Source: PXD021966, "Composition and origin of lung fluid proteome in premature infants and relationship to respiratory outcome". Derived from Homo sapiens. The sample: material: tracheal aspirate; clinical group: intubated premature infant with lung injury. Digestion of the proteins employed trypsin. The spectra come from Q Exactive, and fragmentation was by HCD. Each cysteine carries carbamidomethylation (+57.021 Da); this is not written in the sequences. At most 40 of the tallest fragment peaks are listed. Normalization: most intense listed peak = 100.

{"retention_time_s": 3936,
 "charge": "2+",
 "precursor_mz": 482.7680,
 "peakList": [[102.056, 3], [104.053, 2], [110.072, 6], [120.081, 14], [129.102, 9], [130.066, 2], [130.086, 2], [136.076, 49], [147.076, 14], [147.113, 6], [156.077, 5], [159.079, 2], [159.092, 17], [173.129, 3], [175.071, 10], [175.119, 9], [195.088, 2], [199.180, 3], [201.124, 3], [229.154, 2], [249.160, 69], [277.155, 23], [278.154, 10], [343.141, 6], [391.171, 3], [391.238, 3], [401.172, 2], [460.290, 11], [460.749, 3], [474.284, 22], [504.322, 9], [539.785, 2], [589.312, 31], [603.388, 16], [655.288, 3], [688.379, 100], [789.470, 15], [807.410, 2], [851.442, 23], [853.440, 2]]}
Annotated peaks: 175.119: y1 | 474.284: y3 | 589.312: y4 | 688.379: y5 | 851.442: y6 | 277.155: b2 | 249.160: a2 | 136.076: imm(Y) | 159.092: imm(W)
Sequence: LYVDWIR (prob. 99%)
Modifications: none; Calculated monoisotopic mass: 963.5178 Da; Precursor mass error: +3.8 ppm; Share of listed intensity explained: 66%; Organism: Homo sapiens; Neutral mass: 963.521 Da; Stretches of unproven order: W5-I6